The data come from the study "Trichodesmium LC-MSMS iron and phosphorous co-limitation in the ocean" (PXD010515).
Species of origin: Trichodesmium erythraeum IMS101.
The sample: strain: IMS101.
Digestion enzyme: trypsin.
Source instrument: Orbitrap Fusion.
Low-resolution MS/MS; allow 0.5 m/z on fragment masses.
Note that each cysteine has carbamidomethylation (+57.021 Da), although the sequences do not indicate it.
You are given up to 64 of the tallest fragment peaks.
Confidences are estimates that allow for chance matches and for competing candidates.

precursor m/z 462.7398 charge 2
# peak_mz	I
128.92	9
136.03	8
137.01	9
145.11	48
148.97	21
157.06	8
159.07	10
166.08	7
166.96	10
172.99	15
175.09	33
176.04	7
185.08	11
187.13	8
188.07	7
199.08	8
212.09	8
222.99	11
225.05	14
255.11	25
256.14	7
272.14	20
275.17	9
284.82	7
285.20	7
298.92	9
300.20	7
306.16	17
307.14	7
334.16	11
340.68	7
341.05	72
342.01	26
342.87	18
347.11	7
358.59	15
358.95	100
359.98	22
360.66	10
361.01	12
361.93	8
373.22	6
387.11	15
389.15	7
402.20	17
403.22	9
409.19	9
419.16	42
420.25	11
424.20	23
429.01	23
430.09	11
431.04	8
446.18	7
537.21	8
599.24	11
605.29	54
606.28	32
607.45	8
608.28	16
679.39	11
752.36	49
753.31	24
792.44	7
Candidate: TAFWFPR (0.99)
Molecular formula: C47H61N11O9; Mass error: -0.4 ppm; Share of listed intensity explained: 33%; From protein: Arsenical-resistance protein (Tery_3275, Q10ZD7); Protein positions: 361-367; Organism: Trichodesmium erythraeum; Measured neutral mass: 923.465 Da; Order not fixed by the main ion series: T1-A2
Peaks accounted for: a2+ at 145.11 | y1-H2O+ at 157.06 | imm(W) at 159.07 | b2+ at 172.99 | y1+ at 175.09 | y2-NH3+ at 255.11 | y2+ at 272.14 | y3-NH3+ at 402.20 | y3+ at 419.16 | y3+ iso1 at 420.25 | y4+ at 605.29 | y5+ at 752.36 | y5+ iso1 at 753.31